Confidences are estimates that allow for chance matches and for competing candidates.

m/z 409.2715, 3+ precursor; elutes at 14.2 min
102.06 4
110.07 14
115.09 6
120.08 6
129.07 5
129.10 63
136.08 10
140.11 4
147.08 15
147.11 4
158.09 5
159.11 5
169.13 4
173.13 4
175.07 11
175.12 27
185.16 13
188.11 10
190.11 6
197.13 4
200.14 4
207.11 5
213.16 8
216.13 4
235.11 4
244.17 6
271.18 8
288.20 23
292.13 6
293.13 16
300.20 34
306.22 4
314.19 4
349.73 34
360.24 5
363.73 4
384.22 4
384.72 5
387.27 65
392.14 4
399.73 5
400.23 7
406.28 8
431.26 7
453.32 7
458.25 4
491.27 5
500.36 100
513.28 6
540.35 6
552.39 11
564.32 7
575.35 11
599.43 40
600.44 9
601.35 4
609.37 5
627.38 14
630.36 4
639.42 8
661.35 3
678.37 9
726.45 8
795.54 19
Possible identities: {"SSKKPVVLVIR": "99%"}
Modified residues: none
Share of listed intensity explained: 51%
Bonds covered: 7 of 10
Source protein: 2,3-bisphosphoglycerate-independent phosphoglycerate mutase (gpmI, B2UMU5)
Location: 2-12
Species: Akkermansia muciniphila
Neutral mass: 1224.793 Da
Residues the ladder does not order: P5-V6
Matched peaks: 500.36 -> y4, 387.27 -> y3, 599.43 -> y5, 175.12 -> y1, 288.20 -> y2, 795.54 -> y7, 147.08 -> a2, 627.38 -> b6, 185.16 -> int VL-CO, 175.07 -> b2, 213.16 -> int VL, 726.45 -> b7, 271.18 -> y2-NH3, 431.26 -> b4, 453.32 -> int KKPV, 609.37 -> b6-H2O, 158.09 -> y1-NH3, 169.13 -> int PV-CO, 363.73 -> b7^2, 314.19 -> b6^2, 216.13 -> b4^2, 197.13 -> int PV

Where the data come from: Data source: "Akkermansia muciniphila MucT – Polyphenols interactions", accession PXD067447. Origin (species): Akkermansia muciniphila ATCC BAA-835. Sample conditions: strain: MucT (ATCC BAA-835); material: cells; medium: basal medium; treatment: vehicle control; time: 21 h. Digestion: trypsin. Fragmentation: HCD; instrument: Orbitrap Exploris 480.